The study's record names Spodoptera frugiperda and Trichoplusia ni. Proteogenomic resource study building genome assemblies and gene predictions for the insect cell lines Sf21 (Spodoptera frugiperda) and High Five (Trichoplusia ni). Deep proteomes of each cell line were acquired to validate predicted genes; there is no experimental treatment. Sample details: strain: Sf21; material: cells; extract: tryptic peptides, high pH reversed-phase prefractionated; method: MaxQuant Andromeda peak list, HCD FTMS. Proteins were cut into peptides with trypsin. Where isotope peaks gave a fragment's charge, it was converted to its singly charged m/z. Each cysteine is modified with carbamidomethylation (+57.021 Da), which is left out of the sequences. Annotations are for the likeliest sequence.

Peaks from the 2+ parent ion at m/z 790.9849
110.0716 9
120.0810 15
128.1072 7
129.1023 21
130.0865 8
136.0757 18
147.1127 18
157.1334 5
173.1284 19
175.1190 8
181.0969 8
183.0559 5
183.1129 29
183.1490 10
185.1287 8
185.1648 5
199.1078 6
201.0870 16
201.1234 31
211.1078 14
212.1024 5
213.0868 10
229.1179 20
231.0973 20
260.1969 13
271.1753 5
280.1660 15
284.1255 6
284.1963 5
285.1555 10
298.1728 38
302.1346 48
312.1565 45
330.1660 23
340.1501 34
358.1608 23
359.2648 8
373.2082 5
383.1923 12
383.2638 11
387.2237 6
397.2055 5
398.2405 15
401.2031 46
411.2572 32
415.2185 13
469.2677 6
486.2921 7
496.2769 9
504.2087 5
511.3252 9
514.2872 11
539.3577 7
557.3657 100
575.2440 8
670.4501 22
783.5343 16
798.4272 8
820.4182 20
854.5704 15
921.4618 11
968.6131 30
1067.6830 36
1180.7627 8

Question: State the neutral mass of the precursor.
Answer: Neutral mass: 1579.955 Da; formula: (m/z − 1.00728) × 2.

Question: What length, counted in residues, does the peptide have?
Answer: It has 15 residues.

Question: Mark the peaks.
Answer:
* 147.1127 = y1 +K
* 260.1969 = y2 +I
* 359.2648 = y3 +V
* 557.3657 = y5 +PT
* 670.4501 = y6 +L
* 783.5343 = y7 +L
* 854.5704 = y8 +A
* 968.6131 = y9 +N
* 1067.6830 = y10 +V
* 1180.7627 = y11 +I
* 201.1234 = b2 +VT
* 330.1660 = b3 +E
* 401.2031 = b4 +A
* 514.2872 = b5 +I
* 129.1023 = y1-H2O
* 130.0865 = y1-NH3
* 539.3577 = y5-H2O
* 383.2638 = y7-H2O++
* 183.1129 = b2-H2O
* 312.1565 = b3-H2O
* 383.1923 = b4-H2O
* 496.2769 = b5-H2O
* 173.1284 = a2
* 373.2082 = a4
* 486.2921 = a5
* 157.1334 = int(AI-CO)
* 181.0969 = int(PT-H2O)
* 185.1287 = int(AI)
* 199.1078 = int(PT)
* 201.0870 = int(EA)
* 213.0868 = int(TE-H2O)
* 231.0973 = int(TE)
* 284.1255 = int(TEA-H2O)
* 284.1963 = int(AIV)
* 285.1555 = int(VNA)
* 302.1346 = int(TEA)
* 398.2405 = int(AIVN)
* 411.2572 = int(LPTV)
* 415.2185 = int(TEAI)

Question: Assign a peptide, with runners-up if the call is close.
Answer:
#1 VTEAIVNALLPTVIK (0.99)